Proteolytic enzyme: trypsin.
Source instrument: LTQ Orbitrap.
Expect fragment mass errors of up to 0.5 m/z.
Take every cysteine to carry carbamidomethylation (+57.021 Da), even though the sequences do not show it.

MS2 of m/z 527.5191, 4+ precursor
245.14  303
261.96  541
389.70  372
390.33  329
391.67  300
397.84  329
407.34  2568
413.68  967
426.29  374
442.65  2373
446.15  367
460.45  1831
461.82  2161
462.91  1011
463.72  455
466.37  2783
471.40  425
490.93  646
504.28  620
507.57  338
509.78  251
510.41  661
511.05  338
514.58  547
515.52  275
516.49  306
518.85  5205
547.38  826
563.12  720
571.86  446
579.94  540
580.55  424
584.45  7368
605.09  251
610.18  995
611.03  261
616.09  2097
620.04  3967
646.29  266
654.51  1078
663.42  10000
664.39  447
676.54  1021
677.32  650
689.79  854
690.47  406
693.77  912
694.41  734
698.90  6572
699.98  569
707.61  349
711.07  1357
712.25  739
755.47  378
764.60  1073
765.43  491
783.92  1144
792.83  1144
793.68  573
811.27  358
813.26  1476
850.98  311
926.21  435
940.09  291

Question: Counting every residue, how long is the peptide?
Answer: It contains 18 residues.

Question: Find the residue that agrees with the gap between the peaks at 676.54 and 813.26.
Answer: The peaks are 136.72 apart, matching histidine (H) with residue mass 137.06.

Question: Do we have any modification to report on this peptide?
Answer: No, nothing to report.

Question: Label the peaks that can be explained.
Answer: y4 = 547.38; y5 = 676.54; y6 = 813.26; y6 2+ = 407.34; y9 2+ = 584.45; y10 2+ = 620.04; y10 3+ = 413.68; y11 2+ = 663.42; y11 3+ = 442.65; y12 2+ = 698.90; y12 3+ = 466.37; y13 2+ = 764.60; y14 2+ = 792.83; b6 = 711.07; y12-H2O 2+ = 689.79; y14-H2O 2+ = 783.92; b5-NH3 = 563.12; b9-H2O 2+ = 461.82; y16 3+ or b16-H2O 3+ = 616.09; b17 3+ or y11-H2O 2+ = 654.51; b6 isotope = 712.25

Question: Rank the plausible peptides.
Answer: FNNFGMASALIQHEFRPK [99%]

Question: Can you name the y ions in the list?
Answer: y4, y5, y6, y9, y10, y11, y12, y13 and y14.

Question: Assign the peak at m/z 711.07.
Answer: The signal at m/z 711.07 corresponds to b6, namely the first 6 residues (FNNFGM), charge 1+.